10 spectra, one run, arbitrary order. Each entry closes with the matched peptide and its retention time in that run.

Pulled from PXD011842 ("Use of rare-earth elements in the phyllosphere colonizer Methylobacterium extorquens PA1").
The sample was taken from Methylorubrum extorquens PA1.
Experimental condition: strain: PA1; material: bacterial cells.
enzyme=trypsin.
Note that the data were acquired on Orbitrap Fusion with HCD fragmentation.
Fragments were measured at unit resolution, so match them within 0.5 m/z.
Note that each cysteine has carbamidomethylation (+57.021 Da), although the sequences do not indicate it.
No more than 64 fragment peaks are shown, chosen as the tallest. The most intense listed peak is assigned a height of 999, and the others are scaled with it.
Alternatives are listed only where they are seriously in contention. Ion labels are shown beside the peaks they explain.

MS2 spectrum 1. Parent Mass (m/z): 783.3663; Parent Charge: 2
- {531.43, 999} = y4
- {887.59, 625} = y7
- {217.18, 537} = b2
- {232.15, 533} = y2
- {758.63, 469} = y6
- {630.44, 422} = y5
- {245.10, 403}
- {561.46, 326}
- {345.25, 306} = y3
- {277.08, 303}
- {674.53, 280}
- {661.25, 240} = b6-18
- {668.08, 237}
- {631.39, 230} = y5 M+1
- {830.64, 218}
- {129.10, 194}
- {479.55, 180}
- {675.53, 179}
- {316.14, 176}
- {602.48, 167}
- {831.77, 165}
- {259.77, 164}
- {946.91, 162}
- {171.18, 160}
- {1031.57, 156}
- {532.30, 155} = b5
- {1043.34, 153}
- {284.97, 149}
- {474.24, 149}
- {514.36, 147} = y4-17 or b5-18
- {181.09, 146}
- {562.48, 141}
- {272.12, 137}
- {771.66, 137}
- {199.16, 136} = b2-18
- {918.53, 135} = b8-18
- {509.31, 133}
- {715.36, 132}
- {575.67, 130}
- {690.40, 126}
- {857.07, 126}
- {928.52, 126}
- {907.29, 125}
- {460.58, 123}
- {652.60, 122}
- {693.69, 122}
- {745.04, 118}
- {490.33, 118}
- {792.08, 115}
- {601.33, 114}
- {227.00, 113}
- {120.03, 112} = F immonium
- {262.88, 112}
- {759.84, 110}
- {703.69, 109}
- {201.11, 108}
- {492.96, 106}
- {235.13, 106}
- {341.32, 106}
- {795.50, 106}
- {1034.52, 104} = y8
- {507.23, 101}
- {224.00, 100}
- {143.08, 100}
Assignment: ESAEDFEQVWLGR
Conf.: firm, 99%
tR = 83.1 min

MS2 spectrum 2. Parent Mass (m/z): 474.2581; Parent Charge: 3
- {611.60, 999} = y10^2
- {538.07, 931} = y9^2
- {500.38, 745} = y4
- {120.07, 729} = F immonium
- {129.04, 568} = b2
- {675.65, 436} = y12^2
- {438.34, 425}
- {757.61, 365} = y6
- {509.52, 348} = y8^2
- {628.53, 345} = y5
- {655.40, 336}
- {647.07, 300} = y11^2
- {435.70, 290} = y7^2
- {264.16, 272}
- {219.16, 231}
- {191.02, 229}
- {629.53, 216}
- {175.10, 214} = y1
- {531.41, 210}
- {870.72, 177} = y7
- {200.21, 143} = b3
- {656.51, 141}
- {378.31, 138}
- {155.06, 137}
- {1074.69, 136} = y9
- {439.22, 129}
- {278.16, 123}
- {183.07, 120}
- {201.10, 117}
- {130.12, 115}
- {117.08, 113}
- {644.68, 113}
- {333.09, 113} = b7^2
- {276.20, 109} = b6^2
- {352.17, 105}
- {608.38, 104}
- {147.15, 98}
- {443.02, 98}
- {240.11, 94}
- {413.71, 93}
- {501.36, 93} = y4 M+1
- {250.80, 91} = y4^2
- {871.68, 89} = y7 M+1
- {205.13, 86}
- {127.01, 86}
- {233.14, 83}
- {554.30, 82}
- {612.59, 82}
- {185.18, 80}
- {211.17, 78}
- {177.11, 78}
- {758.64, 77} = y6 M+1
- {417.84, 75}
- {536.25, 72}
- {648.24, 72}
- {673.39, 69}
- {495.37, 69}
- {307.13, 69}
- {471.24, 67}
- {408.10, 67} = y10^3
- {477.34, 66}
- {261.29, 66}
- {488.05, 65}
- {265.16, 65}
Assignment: AGAFGFLEKPVER
Conf.: firm, 99%
tR = 56.1 min

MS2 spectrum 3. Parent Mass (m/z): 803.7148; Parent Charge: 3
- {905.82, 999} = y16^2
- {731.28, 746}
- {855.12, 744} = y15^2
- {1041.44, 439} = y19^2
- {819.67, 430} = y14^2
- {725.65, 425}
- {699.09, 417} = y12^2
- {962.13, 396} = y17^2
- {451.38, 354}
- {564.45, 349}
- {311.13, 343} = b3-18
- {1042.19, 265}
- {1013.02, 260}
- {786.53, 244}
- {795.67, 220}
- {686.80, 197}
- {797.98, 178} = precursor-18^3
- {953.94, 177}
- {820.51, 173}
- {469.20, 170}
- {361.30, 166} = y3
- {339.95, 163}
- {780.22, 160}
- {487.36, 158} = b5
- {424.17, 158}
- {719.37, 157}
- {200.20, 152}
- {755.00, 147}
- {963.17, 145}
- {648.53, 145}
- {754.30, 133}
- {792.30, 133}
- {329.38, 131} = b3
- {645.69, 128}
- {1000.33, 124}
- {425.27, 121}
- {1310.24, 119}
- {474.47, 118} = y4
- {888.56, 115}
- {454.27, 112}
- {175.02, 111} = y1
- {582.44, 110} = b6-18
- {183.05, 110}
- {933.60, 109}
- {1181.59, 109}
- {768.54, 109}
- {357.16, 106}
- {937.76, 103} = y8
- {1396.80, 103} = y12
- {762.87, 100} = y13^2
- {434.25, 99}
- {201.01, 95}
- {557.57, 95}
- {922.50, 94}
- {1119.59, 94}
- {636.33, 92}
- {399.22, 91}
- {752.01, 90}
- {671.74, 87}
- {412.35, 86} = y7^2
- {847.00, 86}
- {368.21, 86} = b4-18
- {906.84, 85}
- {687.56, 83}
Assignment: EAQGTLTALQSENENHPDIADR
Conf.: firm, 99%
tR = 48.6 min

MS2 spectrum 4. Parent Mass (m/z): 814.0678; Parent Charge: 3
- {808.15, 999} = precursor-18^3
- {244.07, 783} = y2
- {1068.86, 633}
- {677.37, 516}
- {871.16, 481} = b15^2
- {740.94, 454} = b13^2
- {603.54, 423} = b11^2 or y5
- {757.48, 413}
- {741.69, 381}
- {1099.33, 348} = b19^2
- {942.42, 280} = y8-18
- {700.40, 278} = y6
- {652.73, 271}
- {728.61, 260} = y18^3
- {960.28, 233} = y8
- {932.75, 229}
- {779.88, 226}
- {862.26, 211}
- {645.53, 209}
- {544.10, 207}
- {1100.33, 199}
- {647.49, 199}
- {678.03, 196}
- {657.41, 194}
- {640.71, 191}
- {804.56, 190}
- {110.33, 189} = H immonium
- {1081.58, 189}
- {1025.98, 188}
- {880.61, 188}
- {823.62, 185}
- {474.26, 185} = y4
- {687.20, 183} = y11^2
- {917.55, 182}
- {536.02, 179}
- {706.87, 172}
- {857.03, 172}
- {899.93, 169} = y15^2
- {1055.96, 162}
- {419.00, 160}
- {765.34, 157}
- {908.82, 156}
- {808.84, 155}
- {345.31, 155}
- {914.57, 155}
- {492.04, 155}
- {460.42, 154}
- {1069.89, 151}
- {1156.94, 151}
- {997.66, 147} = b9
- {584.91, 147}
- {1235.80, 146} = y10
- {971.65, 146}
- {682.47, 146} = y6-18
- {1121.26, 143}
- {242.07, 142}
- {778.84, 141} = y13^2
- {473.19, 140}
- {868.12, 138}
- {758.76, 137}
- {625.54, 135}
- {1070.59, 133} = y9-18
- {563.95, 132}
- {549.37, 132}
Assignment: EAGLDREILAHFQMEPETEPK
Conf.: firm, 99%
tR = 70.1 min

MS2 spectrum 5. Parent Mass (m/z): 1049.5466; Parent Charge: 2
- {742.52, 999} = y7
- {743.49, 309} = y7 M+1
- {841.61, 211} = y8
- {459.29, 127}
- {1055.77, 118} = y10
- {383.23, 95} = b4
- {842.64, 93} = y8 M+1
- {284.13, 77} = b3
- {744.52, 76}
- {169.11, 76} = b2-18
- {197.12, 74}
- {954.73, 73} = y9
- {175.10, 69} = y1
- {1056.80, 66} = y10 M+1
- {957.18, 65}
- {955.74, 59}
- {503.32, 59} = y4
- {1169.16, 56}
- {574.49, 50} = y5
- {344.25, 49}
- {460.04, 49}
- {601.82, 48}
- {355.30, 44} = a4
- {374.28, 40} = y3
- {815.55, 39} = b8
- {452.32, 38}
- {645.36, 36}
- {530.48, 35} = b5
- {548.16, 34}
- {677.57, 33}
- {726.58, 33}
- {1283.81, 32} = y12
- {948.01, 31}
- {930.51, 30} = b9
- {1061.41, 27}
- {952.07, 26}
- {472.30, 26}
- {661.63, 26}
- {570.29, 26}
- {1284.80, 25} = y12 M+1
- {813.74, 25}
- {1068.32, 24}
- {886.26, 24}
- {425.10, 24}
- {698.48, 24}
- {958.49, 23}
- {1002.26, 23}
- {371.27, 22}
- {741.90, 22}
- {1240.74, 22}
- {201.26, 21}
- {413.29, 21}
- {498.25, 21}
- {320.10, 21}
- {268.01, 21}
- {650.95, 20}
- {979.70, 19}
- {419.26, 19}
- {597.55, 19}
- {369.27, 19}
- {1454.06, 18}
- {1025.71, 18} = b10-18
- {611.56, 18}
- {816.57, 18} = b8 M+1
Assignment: DAPVFDGLDLTLVPAAEAQR
Conf.: firm, 99%
tR = 105.1 min

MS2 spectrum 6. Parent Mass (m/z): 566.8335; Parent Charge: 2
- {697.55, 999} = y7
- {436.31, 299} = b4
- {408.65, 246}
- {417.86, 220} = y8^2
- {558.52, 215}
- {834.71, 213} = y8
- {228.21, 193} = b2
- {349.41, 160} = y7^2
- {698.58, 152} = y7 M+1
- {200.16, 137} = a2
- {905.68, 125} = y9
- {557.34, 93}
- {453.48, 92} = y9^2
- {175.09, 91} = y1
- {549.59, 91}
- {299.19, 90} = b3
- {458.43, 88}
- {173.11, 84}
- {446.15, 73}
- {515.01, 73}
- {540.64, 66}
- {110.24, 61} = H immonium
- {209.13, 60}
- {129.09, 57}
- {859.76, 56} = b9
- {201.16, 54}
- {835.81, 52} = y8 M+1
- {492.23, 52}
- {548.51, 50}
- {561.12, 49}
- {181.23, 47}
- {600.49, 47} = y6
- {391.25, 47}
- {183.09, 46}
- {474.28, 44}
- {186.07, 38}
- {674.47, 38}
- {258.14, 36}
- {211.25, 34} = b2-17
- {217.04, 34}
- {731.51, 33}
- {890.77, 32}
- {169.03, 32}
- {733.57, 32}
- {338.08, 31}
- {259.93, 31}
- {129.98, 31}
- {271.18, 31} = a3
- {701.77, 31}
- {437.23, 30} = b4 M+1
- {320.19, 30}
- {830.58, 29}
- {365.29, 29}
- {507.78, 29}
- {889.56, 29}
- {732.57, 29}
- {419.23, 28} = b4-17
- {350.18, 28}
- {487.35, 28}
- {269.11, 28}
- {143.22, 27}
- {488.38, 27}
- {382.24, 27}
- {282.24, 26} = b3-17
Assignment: NLAHPALAAVR
Conf.: firm, 98%
tR = 32.1 min

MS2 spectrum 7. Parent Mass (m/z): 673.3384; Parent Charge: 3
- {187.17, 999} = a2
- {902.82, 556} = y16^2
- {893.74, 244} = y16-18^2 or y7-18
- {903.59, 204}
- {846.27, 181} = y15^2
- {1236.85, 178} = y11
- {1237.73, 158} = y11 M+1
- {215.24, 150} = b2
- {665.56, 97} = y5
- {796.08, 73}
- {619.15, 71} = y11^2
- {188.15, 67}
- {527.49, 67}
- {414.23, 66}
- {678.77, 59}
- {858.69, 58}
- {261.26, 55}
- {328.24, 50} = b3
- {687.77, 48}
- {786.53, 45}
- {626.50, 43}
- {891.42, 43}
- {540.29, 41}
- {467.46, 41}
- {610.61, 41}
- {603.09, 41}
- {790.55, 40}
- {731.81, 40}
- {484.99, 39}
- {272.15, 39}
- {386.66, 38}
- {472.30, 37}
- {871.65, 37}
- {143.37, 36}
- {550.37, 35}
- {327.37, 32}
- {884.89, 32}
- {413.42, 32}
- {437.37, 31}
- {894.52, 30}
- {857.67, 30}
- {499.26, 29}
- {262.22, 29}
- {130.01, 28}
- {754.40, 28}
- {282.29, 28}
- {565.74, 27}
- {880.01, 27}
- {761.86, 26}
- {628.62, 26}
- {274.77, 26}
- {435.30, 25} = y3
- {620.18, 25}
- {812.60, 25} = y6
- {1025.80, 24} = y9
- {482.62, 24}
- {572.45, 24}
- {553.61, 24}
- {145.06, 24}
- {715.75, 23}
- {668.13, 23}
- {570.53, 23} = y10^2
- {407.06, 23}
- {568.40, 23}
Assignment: TILTTDHPNGGVFTEYPR
Conf.: firm, 99%
tR = 57.0 min

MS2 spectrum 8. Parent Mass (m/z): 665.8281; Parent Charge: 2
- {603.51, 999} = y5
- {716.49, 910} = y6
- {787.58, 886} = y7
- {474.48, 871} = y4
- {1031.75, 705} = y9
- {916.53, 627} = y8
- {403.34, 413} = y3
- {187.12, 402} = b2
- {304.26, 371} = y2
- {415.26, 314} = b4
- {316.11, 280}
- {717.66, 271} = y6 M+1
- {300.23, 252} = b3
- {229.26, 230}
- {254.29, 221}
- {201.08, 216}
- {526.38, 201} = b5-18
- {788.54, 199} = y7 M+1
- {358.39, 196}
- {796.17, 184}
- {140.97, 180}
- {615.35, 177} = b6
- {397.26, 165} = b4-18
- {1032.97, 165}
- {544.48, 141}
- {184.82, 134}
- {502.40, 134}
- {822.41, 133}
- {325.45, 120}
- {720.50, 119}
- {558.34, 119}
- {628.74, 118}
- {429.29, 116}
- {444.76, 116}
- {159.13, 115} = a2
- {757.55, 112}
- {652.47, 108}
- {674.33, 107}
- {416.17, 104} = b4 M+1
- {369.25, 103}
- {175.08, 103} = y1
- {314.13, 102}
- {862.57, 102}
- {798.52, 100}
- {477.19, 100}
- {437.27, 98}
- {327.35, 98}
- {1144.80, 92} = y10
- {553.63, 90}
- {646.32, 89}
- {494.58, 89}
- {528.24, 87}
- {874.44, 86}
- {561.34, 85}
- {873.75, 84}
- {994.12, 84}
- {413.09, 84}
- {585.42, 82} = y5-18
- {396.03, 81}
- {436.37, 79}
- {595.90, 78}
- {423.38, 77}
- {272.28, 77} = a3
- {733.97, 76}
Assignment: ADLDEALEAVER
Conf.: firm, 99%
tR = 71.8 min

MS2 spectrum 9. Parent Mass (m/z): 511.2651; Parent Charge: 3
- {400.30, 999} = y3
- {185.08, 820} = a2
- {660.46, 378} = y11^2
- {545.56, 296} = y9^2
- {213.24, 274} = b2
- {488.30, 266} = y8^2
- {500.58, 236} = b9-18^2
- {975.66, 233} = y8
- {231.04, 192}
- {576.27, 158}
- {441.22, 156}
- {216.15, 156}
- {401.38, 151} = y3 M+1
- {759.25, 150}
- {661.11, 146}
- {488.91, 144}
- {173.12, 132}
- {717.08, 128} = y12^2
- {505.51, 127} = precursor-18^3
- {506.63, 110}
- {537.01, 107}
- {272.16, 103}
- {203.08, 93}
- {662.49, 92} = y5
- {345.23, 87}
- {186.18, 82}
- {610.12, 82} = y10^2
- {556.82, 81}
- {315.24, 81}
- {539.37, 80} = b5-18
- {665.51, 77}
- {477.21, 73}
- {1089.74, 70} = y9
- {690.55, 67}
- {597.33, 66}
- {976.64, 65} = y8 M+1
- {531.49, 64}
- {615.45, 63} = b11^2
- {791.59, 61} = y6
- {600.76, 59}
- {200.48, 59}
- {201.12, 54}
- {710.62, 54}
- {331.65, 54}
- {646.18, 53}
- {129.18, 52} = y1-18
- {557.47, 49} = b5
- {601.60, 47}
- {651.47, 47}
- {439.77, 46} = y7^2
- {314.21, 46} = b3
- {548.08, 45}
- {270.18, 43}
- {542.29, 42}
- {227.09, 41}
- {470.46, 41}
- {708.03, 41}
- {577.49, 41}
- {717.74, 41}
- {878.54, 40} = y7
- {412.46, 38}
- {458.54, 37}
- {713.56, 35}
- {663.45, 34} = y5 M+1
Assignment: VLTENPSEFDPRK
Conf.: firm, 99%
tR = 41.6 min

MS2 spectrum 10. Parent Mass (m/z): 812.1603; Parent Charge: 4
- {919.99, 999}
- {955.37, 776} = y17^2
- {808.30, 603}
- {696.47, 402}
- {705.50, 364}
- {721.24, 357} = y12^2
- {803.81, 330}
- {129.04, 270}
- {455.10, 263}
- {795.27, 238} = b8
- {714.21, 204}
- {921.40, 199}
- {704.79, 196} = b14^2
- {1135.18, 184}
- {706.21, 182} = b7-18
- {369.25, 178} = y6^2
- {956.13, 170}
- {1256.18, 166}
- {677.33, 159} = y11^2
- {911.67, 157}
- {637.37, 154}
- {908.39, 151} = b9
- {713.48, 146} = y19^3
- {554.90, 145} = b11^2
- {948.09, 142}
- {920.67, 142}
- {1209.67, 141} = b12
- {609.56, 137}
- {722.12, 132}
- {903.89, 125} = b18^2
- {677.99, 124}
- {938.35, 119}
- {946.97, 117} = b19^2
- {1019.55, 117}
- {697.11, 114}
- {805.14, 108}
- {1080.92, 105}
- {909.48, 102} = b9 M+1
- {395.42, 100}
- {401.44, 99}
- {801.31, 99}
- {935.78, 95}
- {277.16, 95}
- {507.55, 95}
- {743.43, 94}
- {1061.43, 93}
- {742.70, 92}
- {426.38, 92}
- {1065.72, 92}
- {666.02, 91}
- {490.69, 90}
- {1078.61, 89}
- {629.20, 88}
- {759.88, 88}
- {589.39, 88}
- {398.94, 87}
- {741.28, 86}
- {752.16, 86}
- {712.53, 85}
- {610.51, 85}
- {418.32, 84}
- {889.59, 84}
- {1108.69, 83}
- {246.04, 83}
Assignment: TNARPSPALAETKAPANDSPQDFEKLTGYR
Conf.: firm, 99%
tR = 52.1 min